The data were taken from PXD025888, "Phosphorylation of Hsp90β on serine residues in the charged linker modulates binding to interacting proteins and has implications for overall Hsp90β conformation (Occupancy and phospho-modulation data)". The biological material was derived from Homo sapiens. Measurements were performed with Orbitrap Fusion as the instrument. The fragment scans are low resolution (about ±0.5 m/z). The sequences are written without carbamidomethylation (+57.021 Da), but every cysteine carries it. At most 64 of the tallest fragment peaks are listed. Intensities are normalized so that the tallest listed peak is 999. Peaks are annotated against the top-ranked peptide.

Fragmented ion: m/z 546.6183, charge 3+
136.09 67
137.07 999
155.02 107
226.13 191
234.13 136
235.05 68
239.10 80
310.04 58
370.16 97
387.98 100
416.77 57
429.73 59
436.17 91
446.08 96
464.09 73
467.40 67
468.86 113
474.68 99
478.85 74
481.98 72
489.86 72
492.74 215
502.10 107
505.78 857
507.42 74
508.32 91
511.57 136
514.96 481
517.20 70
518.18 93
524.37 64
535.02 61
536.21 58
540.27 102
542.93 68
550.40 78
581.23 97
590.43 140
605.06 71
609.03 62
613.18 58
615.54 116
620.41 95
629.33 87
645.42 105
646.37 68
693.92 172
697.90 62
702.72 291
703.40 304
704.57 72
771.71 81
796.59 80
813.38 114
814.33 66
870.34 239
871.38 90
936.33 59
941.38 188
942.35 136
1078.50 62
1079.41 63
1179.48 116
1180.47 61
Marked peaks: 155.02 is y1+ +K(+8), 226.13 is y2+ +A, 370.16 is y4+ +GS, 629.33 is y6+ +CV, 813.38 is y8+ +PS, 870.34 is y9+ +G, 436.17 is y9++, 941.38 is y10+ +A, 1078.50 is y11+ +H, 1179.48 is y12+ +T, 590.43 is y12++, 702.72 is y14++ +PQ, 468.86 is y14+++, 234.13 is b2+ +PK(+8), 137.07 is y1-H2O+, 581.23 is y12-H2O++, 645.42 is y13-H2O++, 693.92 is y14-H2O++, 697.90 is b14-H2O++, 814.33 is y8+ 13C, 871.38 is y9+ 13C, 942.35 is y10+ 13C, 1180.47 is y12+ 13C
Peptide candidates:
- PK(+8)PQTHAGPSCVGSAK(+8) [99%]
Chemical formula: C56[13C]12H112N18[15N]4O22S; Cleavages seen: 10 of 15; Protein match: Uncharacterized protein KIAA1958 (KIAA1958, Q8N8K9); Species: Homo sapiens; Residues the ladder does not order: P1-K2, P3-Q4, P9-S10, C11-V12, G13-S14